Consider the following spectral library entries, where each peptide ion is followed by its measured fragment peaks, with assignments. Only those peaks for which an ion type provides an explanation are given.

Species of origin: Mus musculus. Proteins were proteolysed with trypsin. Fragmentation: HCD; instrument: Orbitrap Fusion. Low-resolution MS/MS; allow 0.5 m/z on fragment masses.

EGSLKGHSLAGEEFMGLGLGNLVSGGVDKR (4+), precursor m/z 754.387
157.12, 432 "y_1-H2O"
185.19, 276 "b_4-H2O++"
303.20, 516 "y_2"
398.72, 313 "b_8++"
584.03, 323 "b_12++"
631.32, 348 "y_6"
648.30, 521 "b_13++"
718.38, 999 "y_7"
719.39, 471 "y_7 isotope"
721.66, 961 "y_15++"
787.16, 627 "y_16++"
816.00, 422 "b_16++"
817.43, 779 "y_8"
818.43, 324 "y_8 isotope"
860.55, 586 "y_17++"
901.13, 557 "b_18++"
925.08, 339 "y_18++"
1018.22, 498 "y_20++"
1043.10, 371 "b_21++"
1044.35, 399 "y_10"
1053.66, 394 "y_21++"
ID confidence: very strong

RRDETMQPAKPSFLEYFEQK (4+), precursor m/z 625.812
120.24, 329 "Imm-F"
129.01, 545 "a_1 or y_1-H2O"
136.01, 384 "Imm-Y"
147.04, 187 "y_1"
157.05, 144 "b_2++"
214.75, 206 "b_3++"
258.12, 229 "y_2-NH3"
275.25, 148 "y_2"
428.29, 175 "b_3"
459.32, 484 "b_7++"
543.39, 585 "b_9++"
551.46, 246 "y_4"
596.64, 225 "b_15+++"
607.53, 999 "b_10++"
621.68, 555 "p-H2O++++"
714.39, 236 "y_5"
843.43, 280 "y_6"
956.53, 158 "y_7"
975.62, 163 "b_16++"
ID confidence: very strong

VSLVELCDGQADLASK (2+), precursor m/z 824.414
129.07, 226 "y_1-H2O"
187.08, 341 "b_2"
234.16, 234 "y_2"
282.14, 904 "b_3-H2O"
300.18, 463 "b_3"
371.30, 316 "a_4"
399.19, 244 "b_4"
533.22, 216 "y_5"
604.35, 183 "y_6"
789.40, 397 "y_8"
790.56, 217 "y_8 isotope"
904.43, 380 "y_9"
1007.46, 999 "y_10"
1008.43, 615 "y_10 isotope"
1120.53, 785 "y_11"
1121.55, 422 "y_11 isotope"
1231.55, 170 "y_12-H2O"
1232.63, 177 "y_12-NH3"
1249.61, 922 "y_12"
1250.56, 710 "y_12 isotope"
1348.71, 327 "y_13"
1349.66, 202 "y_13 isotope"
ID confidence: very strong